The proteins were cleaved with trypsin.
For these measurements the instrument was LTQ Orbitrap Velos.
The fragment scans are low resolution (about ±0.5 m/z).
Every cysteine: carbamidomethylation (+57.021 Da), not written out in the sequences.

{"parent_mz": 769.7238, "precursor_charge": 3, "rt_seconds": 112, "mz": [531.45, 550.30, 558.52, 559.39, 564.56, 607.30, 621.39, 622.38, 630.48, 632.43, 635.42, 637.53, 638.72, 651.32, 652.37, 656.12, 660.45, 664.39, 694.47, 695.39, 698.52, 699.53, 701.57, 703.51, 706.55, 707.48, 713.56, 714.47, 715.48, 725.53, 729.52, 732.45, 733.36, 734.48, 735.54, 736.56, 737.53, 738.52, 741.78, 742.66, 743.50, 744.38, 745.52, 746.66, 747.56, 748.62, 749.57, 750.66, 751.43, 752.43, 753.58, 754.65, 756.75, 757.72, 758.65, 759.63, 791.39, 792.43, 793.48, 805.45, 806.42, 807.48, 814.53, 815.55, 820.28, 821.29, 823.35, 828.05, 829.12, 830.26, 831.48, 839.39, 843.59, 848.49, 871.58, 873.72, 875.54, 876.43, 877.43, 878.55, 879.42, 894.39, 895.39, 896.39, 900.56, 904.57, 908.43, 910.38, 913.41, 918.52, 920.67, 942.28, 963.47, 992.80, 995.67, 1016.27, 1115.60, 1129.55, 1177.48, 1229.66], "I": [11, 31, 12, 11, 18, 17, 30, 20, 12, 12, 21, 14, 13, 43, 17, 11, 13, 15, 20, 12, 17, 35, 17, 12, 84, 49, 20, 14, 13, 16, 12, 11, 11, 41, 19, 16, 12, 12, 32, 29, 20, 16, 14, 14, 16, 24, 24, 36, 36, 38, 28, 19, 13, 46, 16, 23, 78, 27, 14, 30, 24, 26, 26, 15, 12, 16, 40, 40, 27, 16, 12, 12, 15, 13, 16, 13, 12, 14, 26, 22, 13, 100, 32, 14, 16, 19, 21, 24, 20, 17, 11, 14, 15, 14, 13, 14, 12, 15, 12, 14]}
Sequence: M(ox)FENITAAPADP(ox)ILGLADLFR - tentative; M(ox)FENITAAP(ox)ADPILGLADLFR - doubtful
Precursor neutral mass: 2306.150 Da
Interpreted peaks (top candidate): 550.30 y4+; 621.39 y5+ +A; 734.48 y6+ +L; 791.39 y7+ +G; 904.57 y8+ +L; 651.32 b5+; 752.43 b6+ +T; 823.35 b7+ +A; 894.39 b8+ +A; 1177.48 b11+ +PAD; 877.43 b8-NH3+; 652.37 b5+ isotope; 735.54 y6+ isotope; 792.43 y7+ isotope; 895.39 b8+ isotope